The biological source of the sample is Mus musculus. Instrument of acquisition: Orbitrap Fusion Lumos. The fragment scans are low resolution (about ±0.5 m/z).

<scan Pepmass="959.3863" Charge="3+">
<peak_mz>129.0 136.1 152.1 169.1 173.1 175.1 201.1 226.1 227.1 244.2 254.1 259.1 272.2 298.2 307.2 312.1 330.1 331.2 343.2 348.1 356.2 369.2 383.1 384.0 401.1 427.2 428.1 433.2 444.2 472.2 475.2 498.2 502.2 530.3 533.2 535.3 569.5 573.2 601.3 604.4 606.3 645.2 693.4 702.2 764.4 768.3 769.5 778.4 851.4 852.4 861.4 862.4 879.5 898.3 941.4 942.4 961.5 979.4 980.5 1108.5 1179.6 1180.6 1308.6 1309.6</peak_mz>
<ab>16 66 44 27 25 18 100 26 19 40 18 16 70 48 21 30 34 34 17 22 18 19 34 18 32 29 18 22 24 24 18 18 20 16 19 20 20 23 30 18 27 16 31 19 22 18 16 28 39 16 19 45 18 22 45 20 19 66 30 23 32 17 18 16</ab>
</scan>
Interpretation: EAAEAEPAEPS(+79.97)S(+79.97)PAAEAEGASASSTSSPK [0.99]
Mods: phosphorylation on S11 and phosphorylation on S12
Formula: C110H176N30O56P2
Calculated monoisotopic mass: 2875.1322 Da
Bonds covered: 16 of 28
Residues whose order the peaks leave open: E1-A2, P7-E9, S11-A15, E16-A17, G19-A20, S24-S26, P28-K29
Fragment matches: y2+ +PK 244.2 | y3+ +S 331.2 | y6+ +STS 606.3 | y7+ +S 693.4 | y8+ +A 764.4 | y9+ +S 851.4 | y11+ +GA 979.4 | y12+ +E 1108.5 | y14+ +EA 1308.6 | y19++ 941.4 | b2+ +EA 201.1 | b3+ +A 272.2 | b4+ +E 401.1 | b5+ +A 472.2 | b6+ +E 601.3 | b9+ +PAE 898.3 | y5-NH3+ 502.2 | y11-H2O+ 961.5 | b3-H2O+ 254.1 | b4-H2O+ 383.1 | a2+ 173.1 | a5+ 444.2 | a6+ 573.2 | y13+ or b24++ 1179.6 | y9+ iso1 852.4 | y11+ iso1 980.5 | y14+ iso1 1309.6